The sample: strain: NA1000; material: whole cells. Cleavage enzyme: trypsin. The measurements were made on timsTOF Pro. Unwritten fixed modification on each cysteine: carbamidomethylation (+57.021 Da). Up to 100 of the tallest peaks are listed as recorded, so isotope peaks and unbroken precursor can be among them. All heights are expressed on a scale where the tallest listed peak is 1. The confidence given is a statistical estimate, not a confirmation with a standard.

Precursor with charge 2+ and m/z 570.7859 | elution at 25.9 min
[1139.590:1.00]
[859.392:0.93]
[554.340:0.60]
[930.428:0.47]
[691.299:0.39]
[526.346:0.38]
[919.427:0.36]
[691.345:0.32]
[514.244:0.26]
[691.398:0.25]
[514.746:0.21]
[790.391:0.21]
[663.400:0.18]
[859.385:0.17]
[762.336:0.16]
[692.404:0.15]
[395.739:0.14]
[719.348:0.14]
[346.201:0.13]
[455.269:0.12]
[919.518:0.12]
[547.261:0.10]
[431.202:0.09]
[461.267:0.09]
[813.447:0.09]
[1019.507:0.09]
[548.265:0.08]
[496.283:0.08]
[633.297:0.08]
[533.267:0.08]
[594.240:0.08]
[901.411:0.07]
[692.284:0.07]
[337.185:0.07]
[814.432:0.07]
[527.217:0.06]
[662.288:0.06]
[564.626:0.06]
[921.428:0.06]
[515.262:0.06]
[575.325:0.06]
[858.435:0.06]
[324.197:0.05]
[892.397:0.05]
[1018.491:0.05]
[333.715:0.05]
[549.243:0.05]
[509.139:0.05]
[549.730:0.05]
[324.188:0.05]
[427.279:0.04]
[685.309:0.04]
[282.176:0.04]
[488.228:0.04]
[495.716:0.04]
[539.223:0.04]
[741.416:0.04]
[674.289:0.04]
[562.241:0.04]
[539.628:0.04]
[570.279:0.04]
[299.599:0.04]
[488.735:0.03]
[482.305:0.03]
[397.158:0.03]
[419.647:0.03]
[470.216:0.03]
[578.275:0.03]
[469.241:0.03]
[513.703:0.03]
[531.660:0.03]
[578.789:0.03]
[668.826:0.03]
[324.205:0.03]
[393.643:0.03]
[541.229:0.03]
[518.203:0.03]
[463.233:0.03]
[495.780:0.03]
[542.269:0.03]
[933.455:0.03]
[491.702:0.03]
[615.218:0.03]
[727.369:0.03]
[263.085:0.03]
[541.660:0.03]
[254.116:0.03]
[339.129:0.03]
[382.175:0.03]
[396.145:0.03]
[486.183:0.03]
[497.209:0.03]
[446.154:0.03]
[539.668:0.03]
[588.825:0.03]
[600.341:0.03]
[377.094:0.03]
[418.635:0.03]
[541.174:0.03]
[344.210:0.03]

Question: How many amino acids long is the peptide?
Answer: Residues: 10.

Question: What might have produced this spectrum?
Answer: LPAPAPCMQR (near certain, 99%)

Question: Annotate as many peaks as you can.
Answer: 594.240 is y4 | 691.299 is y5 | 762.336 is y6 | 859.392 is y7 | 930.428 is y8 | 514.244 is y9++ | 282.176 is b3 | 337.185 is int PAPA | 514.746 is y9++ 13C

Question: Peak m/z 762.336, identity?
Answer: It is y6 at m/z 762.336: the last 6 residues (APCMQR), charge 1+.

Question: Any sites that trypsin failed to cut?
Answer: No site was missed.

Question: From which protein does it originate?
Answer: aldehyde dehydrogenase (NAD(+)) (CCNA_01274, A0A0H3C7Q9), residues 384 to 393.

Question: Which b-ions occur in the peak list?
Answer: b3.